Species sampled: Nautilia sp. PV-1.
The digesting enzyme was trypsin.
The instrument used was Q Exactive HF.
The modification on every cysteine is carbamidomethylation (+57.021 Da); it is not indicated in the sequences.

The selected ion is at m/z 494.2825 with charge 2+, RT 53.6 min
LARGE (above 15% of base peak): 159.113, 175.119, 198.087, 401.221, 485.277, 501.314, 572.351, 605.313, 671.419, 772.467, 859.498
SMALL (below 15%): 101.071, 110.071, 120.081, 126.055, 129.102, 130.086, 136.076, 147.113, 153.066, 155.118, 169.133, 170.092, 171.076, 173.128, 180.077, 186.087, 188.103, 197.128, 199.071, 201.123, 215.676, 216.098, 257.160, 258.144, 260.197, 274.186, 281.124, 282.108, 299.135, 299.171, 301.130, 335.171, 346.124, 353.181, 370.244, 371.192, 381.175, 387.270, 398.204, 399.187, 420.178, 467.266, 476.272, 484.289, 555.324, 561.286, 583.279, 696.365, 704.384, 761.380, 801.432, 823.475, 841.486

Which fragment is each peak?
y1 +R = 175.119, y2 +V = 274.186, y3 +I = 387.270, y4 +N = 501.314, y5 +A = 572.351, y6 +V = 671.419, y7 +T = 772.467, y8 +S = 859.498, b2 +QS = 216.098, y2-NH3 = 257.160, y3-NH3 = 370.244, y4-NH3 = 484.289, y5-NH3 = 555.324, y8-H2O = 841.486, b2-H2O = 198.087, b2-NH3 = 199.071, b3-H2O = 299.135, b4-H2O = 398.204, b4-NH3 = 399.187, b6-H2O = 583.279, b7-H2O = 696.365, a1 = 101.071, a2 = 188.103, precursor-H2O++ = 485.277, int TV-CO = 173.128, int AN = 186.087, int TV = 201.123, int ANI = 299.171

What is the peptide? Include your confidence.
QSTVANIVR
Conf.: very high, 99%

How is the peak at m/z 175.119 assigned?
Identity of m/z 175.119: y1 - the last residue (R), charge 1+.